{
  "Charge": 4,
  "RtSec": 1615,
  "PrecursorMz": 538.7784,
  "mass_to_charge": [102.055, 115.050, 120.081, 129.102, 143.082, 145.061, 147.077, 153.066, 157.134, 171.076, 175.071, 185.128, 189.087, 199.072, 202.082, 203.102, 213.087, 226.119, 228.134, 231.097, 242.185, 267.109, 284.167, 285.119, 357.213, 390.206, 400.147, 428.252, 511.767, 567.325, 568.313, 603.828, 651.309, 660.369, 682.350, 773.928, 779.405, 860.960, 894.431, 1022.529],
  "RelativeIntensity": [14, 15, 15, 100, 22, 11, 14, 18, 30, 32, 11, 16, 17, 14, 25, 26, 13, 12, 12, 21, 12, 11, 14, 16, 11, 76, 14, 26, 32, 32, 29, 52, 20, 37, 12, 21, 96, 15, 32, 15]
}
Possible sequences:
  GGSTESSGGLLAIKDPDTYRK 99%
Formula: C91H150N26O34
Monoisotopic mass: 2151.0808 Da
Precursor error: +1.7 ppm
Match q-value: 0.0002
Source protein: Complement component C8 alpha chain (c8a, A0A1S3LZ65)
Residues: 456-476
Neutral mass: 2151.084 Da
Residues the ladder does not order: T4-E5, G8-L10, T18-K21
Annotation:
y1-H2O+: 129.102
y6+: 779.405
y6++: 390.206
y10++: 603.828
y11++: 660.369
y7+: 894.431
internal ST-H2O: 171.076
y4+: 567.325
y8++: 511.767
internal LA-CO: 157.134
y9++: 568.313
internal TE-CO: 203.102
internal AIKD: 428.252
b3+: 202.082
internal TE: 231.097
y14++: 773.928
internal ST: 189.087
b4-H2O+: 285.119
internal LA: 185.128
y16++: 860.960
b2+: 115.050
y8+: 1022.529
internal SS-CO: 147.077
y4++: 284.167
imm E: 102.055
internal DP: 213.087
y5+: 682.350
internal GGL: 228.134
internal IK: 242.185
internal SS: 175.071
internal IKD: 357.213
internal GS: 145.061

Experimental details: Biological source: Salmo salar. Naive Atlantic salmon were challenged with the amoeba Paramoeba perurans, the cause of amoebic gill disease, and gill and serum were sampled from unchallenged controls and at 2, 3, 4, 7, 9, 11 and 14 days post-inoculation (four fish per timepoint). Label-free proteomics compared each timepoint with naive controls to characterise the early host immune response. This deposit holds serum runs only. Recorded for this sample: material: blood serum. Digestion of the proteins employed trypsin. Spectra from Q Exactive, fragmentation method HCD.